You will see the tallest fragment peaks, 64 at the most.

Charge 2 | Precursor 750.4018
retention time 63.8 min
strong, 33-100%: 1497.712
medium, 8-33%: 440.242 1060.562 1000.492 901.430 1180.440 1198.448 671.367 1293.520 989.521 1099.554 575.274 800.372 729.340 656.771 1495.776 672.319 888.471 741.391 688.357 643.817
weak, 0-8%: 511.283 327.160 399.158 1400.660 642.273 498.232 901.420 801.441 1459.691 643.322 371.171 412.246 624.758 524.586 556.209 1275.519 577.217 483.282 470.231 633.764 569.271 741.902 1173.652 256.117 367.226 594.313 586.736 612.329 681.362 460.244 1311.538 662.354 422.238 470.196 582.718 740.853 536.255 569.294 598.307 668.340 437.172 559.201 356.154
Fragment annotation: y4 = 460.244; y5 +D = 575.274; y6 +I = 688.357; y7 +L = 801.441; y8 +S = 888.471; y9 +T = 989.521; y10 +A = 1060.562; y13^2+ +PAI = 671.367; b4 = 327.160; b5 +I = 440.242; b6 +A = 511.283; b7 +T = 612.329; b5-H2O = 422.238; b7-H2O = 594.313; precursor-H2O^2+ = 741.391
Ranked matches:
  TGPAIATSLIDLGDR (very high)
Elemental formula: C64H110N18O23
Precursor mass error: -6.7 ppm
Share of listed intensity explained: 27%
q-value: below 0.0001
Order not fixed by the main ion series: T1-G2, P3-A4, L12-R15

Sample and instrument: Proteolysis: trypsin.